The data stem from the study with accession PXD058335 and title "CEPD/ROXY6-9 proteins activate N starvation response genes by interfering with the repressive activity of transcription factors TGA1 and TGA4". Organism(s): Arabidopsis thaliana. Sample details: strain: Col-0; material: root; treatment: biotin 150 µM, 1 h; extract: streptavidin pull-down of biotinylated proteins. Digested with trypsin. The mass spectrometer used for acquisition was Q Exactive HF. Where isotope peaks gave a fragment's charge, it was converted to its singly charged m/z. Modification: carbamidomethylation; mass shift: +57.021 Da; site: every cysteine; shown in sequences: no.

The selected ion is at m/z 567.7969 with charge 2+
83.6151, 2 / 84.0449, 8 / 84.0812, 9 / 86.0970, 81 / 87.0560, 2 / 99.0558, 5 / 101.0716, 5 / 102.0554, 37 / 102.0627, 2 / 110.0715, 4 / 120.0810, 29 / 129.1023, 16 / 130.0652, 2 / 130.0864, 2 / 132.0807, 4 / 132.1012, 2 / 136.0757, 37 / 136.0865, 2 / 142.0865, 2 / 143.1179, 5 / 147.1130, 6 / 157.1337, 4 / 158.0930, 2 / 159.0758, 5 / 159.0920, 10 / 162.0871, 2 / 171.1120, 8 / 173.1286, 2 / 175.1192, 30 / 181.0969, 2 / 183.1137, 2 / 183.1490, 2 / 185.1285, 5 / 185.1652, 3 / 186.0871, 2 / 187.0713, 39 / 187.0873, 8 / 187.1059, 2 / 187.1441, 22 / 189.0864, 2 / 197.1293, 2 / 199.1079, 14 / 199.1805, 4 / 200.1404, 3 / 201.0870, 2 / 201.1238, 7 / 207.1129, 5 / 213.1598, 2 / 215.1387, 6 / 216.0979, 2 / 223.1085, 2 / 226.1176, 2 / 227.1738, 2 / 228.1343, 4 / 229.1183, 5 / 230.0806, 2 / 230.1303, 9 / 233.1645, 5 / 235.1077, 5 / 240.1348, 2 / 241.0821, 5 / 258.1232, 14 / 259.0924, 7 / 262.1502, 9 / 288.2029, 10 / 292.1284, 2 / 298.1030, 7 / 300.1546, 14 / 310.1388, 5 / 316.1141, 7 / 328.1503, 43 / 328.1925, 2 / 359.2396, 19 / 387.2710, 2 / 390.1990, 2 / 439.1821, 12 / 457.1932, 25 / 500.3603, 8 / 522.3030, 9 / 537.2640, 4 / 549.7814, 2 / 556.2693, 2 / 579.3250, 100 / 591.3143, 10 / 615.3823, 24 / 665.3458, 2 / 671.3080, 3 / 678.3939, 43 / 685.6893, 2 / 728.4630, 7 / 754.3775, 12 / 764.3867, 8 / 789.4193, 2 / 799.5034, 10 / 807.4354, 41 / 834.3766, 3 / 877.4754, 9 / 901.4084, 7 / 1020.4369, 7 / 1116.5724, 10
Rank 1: [+27.9949]-LGEEVGYAIR
P(correct): 85%
PTMs: formylation on the N-terminus
Mass error: +6.7 ppm
Cleavages seen: 9 of 9
Precursor neutral mass: 1133.579 Da
Order taken from the database: none
What each peak is: {"84.0449": "imm. E-H2O", "86.0970": "imm. L/I", "102.0554": "imm. E", "136.0757": "imm. Y", "142.0865": "b1", "157.1337": "int AI-CO", "158.0930": "y1-NH3", "159.0758": "int GE-CO", "171.1120": "a2", "175.1192": "y1", "181.0969": "b2-H2O", "185.1285": "int AI", "187.0713": "int GE", "199.1079": "b2", "201.1238": "int EV-CO", "207.1129": "int YA-CO", "229.1183": "int EV", "235.1077": "int YA", "241.0821": "int EE-H2O", "259.0924": "int EE", "288.2029": "y2", "292.1284": "int GYA", "298.1030": "int GEE-H2O", "300.1546": "a3", "310.1388": "b3-H2O", "316.1141": "int GEE", "328.1503": "b3", "359.2396": "y3", "439.1821": "b4-H2O", "457.1932": "b4", "522.3030": "y4", "579.3250": "y5", "678.3939": "y6", "789.4193": "y7-H2O", "807.4354": "y7"}